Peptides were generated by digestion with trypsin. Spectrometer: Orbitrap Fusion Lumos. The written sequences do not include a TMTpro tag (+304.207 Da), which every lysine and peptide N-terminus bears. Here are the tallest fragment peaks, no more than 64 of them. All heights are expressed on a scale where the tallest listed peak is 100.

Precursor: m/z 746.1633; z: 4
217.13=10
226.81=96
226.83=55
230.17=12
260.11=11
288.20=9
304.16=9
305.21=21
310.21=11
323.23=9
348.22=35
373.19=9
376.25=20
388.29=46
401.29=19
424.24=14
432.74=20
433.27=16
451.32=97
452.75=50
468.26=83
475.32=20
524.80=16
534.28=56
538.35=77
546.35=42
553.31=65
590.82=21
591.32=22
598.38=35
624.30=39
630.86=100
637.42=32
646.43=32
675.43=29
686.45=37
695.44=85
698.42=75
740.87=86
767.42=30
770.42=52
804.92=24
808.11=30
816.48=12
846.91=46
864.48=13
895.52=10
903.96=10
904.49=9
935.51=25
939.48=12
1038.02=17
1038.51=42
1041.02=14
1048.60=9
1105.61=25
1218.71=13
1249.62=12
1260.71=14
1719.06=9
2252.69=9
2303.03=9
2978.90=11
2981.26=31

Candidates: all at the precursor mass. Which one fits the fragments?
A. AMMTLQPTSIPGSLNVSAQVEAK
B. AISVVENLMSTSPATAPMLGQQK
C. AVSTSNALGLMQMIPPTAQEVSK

The answer is C, AVSTSNALGLMQMIPPTAQEVSK. Number of matched b and y ions: 2 for A, 4 for B and 12 for C.

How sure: almost certain
Fragment annotation: 305.21 (whole tag) | 310.21 (y3-H2O++) | 373.19 (int. LMQ) | 376.25 (b1+) | 451.32 (y1+) | 475.32 (b2+) | 524.80 (y7-H2O++) | 538.35 (y2+) | 624.30 (int. PPTAQE) | 630.86 (y9++) | 637.42 (y3+) | 864.48 (b6+) | 935.51 (b7+) | 1048.60 (b8+) | 1105.61 (b9+) | 1218.71 (b10+) | 1260.71 (y9+)